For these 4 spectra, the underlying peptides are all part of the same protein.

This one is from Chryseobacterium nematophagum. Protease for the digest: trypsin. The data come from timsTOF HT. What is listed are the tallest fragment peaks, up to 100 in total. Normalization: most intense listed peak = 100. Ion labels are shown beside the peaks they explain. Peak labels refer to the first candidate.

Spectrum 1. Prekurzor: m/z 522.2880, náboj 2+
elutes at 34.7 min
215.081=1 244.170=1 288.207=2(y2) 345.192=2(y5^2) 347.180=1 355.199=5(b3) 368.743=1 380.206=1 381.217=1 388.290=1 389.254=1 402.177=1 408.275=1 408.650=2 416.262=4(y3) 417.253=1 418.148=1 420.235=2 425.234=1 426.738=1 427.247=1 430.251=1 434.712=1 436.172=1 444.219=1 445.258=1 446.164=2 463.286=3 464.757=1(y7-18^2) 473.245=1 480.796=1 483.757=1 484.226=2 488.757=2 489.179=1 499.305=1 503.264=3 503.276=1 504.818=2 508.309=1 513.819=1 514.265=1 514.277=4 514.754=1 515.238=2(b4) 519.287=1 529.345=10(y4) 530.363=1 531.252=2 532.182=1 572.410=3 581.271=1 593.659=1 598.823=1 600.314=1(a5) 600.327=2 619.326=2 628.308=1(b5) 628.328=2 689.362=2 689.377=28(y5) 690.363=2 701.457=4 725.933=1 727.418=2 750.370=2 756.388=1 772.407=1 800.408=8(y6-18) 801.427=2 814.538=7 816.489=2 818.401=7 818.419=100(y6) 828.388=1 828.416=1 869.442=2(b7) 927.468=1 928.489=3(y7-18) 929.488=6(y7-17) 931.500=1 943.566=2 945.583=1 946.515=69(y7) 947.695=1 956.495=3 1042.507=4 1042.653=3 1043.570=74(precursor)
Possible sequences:
- PKEC[Carbamidomethyl]LQIR: 0.99

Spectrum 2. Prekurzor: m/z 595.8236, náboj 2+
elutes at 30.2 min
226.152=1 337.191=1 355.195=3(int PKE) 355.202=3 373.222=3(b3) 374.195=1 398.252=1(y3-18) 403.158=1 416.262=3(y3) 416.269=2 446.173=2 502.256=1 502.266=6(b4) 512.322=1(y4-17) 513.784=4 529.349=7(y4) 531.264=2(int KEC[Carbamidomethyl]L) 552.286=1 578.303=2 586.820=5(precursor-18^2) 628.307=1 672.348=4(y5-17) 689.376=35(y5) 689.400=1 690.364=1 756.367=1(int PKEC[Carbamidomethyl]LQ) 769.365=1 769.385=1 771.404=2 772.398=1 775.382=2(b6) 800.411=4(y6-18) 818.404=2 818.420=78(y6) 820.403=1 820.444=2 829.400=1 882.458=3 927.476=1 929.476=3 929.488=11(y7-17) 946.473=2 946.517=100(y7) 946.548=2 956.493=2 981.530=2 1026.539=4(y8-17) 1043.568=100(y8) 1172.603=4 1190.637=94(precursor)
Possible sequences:
- FPKEC[Carbamidomethyl]LQIR: 0.99

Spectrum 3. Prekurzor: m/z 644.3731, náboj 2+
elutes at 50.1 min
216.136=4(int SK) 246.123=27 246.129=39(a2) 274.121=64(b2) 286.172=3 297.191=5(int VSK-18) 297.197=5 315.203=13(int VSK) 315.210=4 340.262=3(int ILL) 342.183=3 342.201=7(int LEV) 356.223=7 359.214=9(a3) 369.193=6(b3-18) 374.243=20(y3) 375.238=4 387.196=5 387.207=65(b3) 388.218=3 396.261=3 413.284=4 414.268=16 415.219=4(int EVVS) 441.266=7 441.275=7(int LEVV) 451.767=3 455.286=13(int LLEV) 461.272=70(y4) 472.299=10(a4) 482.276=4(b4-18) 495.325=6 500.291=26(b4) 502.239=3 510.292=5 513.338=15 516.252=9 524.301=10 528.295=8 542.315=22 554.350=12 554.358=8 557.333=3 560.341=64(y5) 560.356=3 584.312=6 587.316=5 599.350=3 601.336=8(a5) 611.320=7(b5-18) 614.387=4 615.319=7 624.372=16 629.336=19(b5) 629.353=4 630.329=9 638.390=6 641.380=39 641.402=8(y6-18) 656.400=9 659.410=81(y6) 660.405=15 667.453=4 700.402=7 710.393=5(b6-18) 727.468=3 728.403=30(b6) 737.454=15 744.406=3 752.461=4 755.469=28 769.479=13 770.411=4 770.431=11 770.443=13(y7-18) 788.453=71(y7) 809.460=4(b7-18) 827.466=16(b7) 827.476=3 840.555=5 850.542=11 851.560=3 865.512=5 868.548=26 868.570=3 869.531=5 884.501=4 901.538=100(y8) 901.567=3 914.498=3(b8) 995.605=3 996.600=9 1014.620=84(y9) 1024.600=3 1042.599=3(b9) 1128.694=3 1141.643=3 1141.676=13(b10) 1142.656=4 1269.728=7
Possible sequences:
- C[Carbamidomethyl]ILLEVVSKVQ: 0.99

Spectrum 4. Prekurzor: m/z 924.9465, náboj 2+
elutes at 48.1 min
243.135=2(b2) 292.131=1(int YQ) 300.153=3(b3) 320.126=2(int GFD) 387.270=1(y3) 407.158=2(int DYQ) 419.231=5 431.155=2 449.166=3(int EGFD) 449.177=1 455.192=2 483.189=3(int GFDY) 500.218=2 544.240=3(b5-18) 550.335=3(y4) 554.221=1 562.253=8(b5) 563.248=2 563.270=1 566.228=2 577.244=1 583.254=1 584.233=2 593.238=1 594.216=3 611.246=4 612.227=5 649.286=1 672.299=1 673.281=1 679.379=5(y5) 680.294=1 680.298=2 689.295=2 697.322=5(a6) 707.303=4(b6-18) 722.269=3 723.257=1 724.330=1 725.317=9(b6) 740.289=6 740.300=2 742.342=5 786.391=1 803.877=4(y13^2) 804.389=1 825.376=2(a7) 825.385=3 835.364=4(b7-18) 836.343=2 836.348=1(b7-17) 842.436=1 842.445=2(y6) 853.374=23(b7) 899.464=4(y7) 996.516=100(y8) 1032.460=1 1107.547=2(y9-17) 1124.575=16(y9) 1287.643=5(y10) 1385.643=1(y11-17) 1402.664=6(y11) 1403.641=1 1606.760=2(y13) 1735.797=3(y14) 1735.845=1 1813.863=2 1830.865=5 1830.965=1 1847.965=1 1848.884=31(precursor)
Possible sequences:
- IEGFDYQPGYEYVLR: 0.99

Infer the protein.
DUF4377 domain-containing protein (D1632_13640, A0A3M7LC77).

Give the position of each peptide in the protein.
FPKECLQIR (5-13), PKECLQIR (6-13), IEGFDYQPGYEYVLR (28-42), CILLEVVSKVQ (60-70).

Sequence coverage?
The sequence coverage is 35 of 71 residues, equal to 49%.